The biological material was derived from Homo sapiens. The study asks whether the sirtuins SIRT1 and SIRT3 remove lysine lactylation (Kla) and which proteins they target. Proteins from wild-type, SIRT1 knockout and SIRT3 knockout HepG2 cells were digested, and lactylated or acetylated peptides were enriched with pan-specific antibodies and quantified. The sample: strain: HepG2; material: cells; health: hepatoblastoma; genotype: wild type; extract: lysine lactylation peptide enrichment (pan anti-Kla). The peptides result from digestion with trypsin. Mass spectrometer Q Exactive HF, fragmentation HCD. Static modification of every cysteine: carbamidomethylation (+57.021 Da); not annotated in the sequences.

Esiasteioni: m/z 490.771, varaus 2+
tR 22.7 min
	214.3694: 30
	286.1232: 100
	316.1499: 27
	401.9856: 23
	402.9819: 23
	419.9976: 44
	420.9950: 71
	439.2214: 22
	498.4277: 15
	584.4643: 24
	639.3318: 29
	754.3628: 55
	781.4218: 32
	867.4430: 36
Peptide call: IIDK[Lactyl]YEK (probable, 90%)
Mods: lactylation on K4
Elemental formula: C45H73N9O15
Matched intensity: 27%
Backbone bonds with an ion: 4 of 6
Source protein: Nucleolar complex protein 3 homolog (NOC3L, Q8WTT2)
Order not shown by the fragments: Y5-K7
Assignments: 439.2214 is y3, 639.3318 is y4, 754.3628 is y5, 867.4430 is y6